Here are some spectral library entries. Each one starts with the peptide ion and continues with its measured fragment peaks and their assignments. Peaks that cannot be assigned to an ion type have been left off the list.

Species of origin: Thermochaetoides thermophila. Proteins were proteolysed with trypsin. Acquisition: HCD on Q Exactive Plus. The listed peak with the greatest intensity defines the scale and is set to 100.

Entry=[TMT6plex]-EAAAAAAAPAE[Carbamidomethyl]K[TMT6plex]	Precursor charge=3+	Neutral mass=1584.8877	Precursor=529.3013
         m/e         Int.          Ion
======================================
     141.102            8 internal AP-CO
     143.081            2  internal AA
     169.097            9  internal AP
     230.170           17  cleaved tag
     359.212            2          b_1
     365.717           40        y_4^2
     376.275           10          y_1
     401.236            3        y_5^2
     430.248            2          b_2
     501.289            7          b_3
     544.329            2      y_2-H2O
     562.339           26          y_2
     572.323           29          b_4
     615.366            3      y_3-H2O
     616.355            2      y_3-NH3
     633.376           35          y_3
     643.360           74          b_5
     686.403            2          a_6
     712.415            2      y_4-H2O
     713.400           13      y_4-NH3
     714.397           68          b_6
     730.428          100          y_4
     757.440            2          a_7
     784.433            2      y_5-NH3
     785.434           38          b_7
     801.466            7          y_5
     856.471           20          b_8
     872.502            2          y_6
Estimated probability: 0.90